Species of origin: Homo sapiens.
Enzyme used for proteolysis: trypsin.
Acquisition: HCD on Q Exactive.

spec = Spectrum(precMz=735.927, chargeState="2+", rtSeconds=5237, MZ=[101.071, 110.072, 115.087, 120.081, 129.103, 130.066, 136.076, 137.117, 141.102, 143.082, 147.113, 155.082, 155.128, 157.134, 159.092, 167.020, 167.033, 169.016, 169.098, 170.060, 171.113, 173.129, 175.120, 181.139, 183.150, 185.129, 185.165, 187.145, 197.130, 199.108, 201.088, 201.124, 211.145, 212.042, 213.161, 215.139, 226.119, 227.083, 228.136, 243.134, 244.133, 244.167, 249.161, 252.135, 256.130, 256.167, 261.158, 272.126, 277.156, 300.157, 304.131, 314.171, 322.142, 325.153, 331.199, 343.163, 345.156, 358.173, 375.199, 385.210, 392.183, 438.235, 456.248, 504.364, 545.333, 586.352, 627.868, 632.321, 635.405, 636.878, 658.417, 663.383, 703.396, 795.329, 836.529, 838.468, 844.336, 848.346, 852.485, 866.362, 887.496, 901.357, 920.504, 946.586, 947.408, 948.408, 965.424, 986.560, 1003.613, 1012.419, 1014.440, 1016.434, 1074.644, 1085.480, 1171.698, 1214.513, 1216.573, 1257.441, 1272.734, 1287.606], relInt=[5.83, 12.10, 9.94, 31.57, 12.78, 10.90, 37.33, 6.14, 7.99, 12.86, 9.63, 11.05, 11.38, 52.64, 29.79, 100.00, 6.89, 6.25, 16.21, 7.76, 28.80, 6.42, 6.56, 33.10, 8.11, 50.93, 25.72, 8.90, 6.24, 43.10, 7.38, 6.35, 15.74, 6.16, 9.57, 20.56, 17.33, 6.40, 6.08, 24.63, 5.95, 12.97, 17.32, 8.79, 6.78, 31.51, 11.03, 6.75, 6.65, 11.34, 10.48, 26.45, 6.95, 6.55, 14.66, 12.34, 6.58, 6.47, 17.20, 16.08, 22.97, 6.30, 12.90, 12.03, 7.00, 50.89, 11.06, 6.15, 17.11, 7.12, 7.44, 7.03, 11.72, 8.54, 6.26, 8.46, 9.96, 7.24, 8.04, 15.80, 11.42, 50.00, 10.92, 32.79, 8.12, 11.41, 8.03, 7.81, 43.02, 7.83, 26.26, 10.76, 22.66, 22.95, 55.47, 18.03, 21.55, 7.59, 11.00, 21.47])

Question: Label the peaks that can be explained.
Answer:
y1+ +R[Label:13C(6)]	181.139
y4+ +PLI	504.364
y5+ +M	635.405
y8+ +PTI	946.586
y9+ +G	1003.613
y10+ +A	1074.644
y11+ +P	1171.698
y11++	586.352
y12+ +T	1272.734
y12++	636.878
b2+ +TP	199.108
b3+ +T	300.157
y12-H2O++	627.868
a2+	171.113
int PAG	226.119
int GPT	256.130

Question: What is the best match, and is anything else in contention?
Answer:
1. TPTPAGPTIMPLIR[Label:13C(6)]: 0.99

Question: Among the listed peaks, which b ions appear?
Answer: b2 and b3.

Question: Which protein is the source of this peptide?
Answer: KH domain-containing RNA-binding protein QKI (QKI, Q96PU8), residues 243 to 256.

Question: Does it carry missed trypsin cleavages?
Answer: No missed cleavages.

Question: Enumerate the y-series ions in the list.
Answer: y1, y4, y5, y8, y9, y10, y11 and y12.